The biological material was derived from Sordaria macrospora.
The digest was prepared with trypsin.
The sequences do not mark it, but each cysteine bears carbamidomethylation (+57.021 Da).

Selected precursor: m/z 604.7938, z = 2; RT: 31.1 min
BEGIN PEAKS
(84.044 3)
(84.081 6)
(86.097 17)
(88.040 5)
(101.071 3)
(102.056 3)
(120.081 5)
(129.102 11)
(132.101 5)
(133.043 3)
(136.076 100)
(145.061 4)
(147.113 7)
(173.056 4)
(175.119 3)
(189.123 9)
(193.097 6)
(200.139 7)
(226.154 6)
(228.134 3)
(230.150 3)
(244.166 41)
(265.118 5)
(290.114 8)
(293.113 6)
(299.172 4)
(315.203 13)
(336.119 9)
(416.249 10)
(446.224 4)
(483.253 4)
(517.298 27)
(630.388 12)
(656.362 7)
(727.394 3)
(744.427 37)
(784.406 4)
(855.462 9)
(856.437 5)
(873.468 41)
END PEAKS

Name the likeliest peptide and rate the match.
DGYENLTTAPK
How sure: 99%

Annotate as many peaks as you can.
  84.044 imm(E-H2O)
  84.081 imm(K-NH3)
  86.097 imm(L/I)
  88.040 a1
  102.056 imm(E)
  129.102 y1-H2O
  136.076 imm(Y)
  145.061 a2
  147.113 y1
  173.056 b2
  200.139 internal-NL-CO
  226.154 y2-H2O
  228.134 internal-NL
  244.166 y2
  265.118 internal-YE-CO
  293.113 internal-YE
  315.203 y3
  336.119 b3
  416.249 y4
  517.298 y5
  630.388 y6
  727.394 y7-NH3
  744.427 y7
  855.462 y8-H2O
  856.437 y8-NH3
  873.468 y8

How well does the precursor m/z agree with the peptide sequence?
The theoretical value, m/z 604.7933, yields a relative error of +0.8 ppm.

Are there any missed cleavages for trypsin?
Zero missed sites.

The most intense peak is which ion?
For m/z 136.076, the assignment is imm(Y): the immonium ion of tyrosine.